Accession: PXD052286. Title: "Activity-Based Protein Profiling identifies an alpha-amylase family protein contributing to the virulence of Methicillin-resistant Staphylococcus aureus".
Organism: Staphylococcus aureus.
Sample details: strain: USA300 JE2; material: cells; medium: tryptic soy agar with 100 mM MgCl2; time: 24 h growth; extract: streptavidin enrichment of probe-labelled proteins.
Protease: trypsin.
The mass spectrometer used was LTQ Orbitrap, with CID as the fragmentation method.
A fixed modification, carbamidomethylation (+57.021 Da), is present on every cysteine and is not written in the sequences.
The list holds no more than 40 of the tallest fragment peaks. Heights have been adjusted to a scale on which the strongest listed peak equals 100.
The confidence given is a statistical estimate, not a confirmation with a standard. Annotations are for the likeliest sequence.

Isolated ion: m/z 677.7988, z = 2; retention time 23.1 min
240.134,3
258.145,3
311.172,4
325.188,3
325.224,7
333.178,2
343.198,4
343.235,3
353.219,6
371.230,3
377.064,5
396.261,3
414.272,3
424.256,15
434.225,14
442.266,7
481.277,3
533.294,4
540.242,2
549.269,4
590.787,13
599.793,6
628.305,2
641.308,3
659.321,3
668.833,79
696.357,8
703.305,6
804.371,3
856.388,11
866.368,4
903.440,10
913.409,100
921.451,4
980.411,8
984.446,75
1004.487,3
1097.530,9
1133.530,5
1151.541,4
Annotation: y4 = 540.242; y5 = 703.305; y6 = 866.368; y7 = 980.411
ID: SSSINYYDSYR
Estimated confidence: high
Precursor error: -0.5 ppm
Matched intensity: 4%
Neutral mass: 1353.583 Da
Specificity: one end was not made by the enzyme